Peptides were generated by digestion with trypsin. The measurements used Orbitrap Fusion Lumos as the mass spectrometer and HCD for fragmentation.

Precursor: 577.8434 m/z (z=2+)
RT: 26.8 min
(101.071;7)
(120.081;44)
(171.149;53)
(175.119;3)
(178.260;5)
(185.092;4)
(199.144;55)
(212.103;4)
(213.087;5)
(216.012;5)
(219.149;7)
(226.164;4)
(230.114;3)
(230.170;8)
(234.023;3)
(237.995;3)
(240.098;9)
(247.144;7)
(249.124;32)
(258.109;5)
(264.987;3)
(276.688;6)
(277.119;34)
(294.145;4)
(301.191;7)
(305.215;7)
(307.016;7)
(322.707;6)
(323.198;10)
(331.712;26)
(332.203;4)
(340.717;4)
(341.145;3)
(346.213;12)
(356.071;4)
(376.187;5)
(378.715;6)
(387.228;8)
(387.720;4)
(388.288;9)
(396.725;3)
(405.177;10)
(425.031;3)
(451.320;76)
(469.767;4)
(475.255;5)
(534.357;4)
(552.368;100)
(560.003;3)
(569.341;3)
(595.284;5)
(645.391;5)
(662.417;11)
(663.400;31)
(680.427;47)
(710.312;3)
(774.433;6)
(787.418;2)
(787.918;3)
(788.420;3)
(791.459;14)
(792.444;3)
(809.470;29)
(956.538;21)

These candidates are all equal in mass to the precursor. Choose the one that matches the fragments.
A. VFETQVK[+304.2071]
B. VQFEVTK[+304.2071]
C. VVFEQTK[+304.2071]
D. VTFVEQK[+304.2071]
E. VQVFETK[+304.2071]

C - VVFEQTK[+304.2071]. The matched b and y ions number 3 for A, 2 for B, 8 for C, 1 for D and 2 for E.

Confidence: very high
Peak annotations: Q immonium 101.071, F immonium 120.081, a2 171.149, b2 199.144, QT-H2O internal 212.103, VF-CO internal 219.149, QT internal 230.114, EQ-H2O internal 240.098, VF internal 247.144, FE-CO internal 249.124, EQ internal 258.109, FE internal 277.119, tag ion 305.215, b3 346.213, VFE internal 376.187, y4-NH3^2 396.725, FEQ internal 405.177, y1 451.320, y5-H2O^2 469.767, b4 475.255, y2-H2O 534.357, y2 552.368, y3-H2O 662.417, y3-NH3 663.400, y3 680.427, y4-H2O 791.459, y4-NH3 792.444, y4 809.470, y5 956.538